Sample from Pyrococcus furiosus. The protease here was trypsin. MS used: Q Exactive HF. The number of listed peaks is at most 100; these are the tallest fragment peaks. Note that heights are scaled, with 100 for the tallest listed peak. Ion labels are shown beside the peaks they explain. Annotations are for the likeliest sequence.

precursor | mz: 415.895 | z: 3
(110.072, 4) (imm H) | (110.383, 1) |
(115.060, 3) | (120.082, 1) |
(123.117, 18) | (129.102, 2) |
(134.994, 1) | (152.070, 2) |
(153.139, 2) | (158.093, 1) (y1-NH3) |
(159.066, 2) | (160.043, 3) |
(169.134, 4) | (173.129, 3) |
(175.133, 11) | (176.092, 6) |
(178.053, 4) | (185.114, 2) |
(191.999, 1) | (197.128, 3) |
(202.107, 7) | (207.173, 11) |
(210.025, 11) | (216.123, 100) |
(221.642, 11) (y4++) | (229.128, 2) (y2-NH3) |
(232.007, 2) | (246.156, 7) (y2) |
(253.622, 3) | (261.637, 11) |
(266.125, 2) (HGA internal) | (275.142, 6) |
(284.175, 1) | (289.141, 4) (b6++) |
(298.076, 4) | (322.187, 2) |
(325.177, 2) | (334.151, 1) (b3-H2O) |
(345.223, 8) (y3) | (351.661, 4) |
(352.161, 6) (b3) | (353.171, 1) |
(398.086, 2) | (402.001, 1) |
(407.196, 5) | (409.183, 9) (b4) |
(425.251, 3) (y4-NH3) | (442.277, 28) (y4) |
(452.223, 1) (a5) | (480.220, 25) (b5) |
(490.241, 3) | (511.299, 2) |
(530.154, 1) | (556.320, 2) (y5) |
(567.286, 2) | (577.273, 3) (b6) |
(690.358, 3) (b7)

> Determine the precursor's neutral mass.
Evaluating 3 × (m/z − 1.00728) gives 1244.663 Da.

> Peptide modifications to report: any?
None.

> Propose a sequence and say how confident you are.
{"DVHGAPLNPVAR": "high"}

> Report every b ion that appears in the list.
b3, b4, b5, b6 and b7.

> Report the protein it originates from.
A-type ATP synthase subunit B (atpB, Q8U4A5), residues 110 to 121.

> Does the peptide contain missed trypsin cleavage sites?
The peptide contains none.